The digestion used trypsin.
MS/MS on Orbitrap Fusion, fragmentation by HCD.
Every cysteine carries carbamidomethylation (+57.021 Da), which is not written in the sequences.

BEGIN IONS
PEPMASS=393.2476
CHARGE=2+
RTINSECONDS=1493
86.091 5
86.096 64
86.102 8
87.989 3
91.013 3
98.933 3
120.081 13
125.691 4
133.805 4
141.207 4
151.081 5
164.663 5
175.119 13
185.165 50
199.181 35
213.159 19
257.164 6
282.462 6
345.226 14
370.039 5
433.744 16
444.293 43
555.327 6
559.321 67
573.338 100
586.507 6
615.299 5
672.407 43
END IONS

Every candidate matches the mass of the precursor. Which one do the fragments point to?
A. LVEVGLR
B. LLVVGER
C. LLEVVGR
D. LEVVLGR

Option A.

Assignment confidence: 0.99
Matched peaks: y1 (175.119), y3 (345.226), y4 (444.293), y5 (573.338), y6 (672.407), b2 (213.159), y5-18 (555.327), a2 (185.165), immonium L/I (86.096)